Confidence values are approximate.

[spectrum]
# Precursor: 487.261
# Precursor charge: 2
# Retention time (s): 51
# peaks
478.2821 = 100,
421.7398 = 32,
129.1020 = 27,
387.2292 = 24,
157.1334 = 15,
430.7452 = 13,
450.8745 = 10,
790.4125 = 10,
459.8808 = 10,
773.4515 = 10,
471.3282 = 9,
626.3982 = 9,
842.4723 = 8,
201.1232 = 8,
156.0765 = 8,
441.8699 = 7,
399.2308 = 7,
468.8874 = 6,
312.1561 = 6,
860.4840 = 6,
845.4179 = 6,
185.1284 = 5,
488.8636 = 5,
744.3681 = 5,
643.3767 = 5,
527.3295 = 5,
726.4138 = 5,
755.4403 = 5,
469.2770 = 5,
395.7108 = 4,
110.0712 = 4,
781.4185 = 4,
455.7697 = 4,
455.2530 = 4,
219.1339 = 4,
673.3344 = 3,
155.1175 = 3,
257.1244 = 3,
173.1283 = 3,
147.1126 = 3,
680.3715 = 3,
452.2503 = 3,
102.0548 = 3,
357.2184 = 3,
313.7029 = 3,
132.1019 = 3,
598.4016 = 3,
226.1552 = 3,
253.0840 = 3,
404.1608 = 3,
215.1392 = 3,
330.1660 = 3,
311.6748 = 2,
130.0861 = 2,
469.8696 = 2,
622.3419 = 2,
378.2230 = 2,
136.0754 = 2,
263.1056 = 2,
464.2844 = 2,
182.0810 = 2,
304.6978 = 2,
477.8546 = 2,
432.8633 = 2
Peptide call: KTAGLVM[+15.9949]TH (0.90)
PTMs: oxidation on M7; Monoisotopic mass: 972.5063 Da; Intensity explained: 8%; Protein match: Condensin complex subunit 1 (NCAPD2, Q15021); Protein positions: 1110-1118; Precursor neutral mass: 972.507 Da
Marked peaks:
ion	m/z
y1	156.0765
y2	257.1244
y3	404.1608
y6	673.3344
y7	744.3681
y8	845.4179
y7-CH4SO	680.3715
y8-CH4SO	781.4185
immonium H	110.0712

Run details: The sample was prepared from Homo sapiens. The sample: strain: LP-1; material: cell line MHC class I immunopeptides; extract: 35% acetonitrile C18 elution. Keep in mind that nobody digested this sample with a protease before measuring it. Instrument: Q Exactive; fragmentation: HCD.